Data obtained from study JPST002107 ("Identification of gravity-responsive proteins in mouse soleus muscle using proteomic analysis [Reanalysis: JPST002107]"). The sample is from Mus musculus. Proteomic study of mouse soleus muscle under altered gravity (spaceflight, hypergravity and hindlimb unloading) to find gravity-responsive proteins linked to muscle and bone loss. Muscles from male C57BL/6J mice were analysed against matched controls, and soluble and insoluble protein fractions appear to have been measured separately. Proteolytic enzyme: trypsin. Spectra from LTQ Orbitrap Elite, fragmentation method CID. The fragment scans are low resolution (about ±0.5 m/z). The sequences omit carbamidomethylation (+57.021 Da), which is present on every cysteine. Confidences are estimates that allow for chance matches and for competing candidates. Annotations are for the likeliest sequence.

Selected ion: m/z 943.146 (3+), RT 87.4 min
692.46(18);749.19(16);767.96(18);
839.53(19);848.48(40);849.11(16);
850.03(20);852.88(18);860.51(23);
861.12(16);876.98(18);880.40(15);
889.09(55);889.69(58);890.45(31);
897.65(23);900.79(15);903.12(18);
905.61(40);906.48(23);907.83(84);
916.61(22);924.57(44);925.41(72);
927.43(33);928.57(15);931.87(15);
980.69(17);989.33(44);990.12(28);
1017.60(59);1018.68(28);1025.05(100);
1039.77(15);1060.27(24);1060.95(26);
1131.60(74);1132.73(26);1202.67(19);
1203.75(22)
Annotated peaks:
- y10, 1017.60
- y11, 1131.60
- y12, 1202.67
- y17++, 900.79
- b13++, 692.46
- b14++, 749.19
- b16++, 848.48
- b17++, 905.61
- b19++, 989.33
- b9-H2O, 880.40
- b16-H2O++, 839.53
- b19-H2O++, 980.69
- y10 iso1, 1018.68
- y11 iso1, 1132.73
Proposed peptides: {"DQTPGKGTLEDQIIQANPALEAFGNAK as its M+1 isotope": 0.80, "another sequence or form": 0.20}
Observed mass: 2826.416 Da (M+1 peak)